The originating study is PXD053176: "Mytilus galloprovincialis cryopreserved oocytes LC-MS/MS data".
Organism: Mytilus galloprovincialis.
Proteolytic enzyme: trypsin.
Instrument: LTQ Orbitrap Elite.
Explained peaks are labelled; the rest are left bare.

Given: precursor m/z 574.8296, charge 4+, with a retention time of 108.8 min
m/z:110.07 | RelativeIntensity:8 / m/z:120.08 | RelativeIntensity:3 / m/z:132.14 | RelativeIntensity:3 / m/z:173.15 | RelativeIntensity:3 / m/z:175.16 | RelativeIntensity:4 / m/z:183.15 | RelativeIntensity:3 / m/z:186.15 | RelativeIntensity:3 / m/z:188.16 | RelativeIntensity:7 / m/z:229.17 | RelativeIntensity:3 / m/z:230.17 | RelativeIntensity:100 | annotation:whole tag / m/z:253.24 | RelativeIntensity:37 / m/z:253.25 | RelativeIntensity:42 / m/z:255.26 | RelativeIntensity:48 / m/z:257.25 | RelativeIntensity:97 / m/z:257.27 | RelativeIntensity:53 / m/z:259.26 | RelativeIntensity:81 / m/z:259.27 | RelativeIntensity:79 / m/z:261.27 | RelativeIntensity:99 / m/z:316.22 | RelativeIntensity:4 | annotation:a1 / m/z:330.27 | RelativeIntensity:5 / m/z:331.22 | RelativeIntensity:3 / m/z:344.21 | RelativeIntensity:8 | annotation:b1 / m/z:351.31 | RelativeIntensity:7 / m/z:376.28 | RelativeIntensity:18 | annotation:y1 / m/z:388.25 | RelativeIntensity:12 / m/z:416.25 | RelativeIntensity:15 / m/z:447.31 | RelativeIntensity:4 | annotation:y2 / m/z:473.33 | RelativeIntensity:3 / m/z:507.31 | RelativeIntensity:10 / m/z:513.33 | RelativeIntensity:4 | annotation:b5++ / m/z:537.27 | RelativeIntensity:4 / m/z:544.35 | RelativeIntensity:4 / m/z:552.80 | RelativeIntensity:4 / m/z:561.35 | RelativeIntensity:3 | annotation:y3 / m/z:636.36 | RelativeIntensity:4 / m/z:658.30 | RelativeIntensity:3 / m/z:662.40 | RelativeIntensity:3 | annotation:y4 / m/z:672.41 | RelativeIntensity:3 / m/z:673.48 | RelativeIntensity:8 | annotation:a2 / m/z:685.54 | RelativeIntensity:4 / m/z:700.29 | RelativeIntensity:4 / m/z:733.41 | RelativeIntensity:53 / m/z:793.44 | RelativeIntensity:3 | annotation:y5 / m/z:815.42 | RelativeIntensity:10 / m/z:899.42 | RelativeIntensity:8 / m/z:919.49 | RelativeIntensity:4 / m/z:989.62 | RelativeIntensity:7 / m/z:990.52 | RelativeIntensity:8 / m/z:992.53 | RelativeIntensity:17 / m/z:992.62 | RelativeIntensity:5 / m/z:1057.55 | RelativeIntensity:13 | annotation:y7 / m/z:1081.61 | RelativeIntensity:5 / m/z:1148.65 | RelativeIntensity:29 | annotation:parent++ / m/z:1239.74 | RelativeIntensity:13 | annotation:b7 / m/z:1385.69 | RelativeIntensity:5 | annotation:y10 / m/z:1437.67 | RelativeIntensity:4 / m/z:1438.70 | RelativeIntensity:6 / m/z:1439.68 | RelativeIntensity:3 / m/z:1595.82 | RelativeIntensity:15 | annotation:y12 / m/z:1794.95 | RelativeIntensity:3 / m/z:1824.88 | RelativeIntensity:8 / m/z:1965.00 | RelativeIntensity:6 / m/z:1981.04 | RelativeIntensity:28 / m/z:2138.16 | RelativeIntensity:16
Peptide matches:
- [TMT6plex]-NK[TMT6plex]PINVDIEMTNAK[TMT6plex] and a sodium ion in place of a proton (+21.982 Da), position not fixed by the fragments (0.40)
Measured neutral mass: 2295.289 Da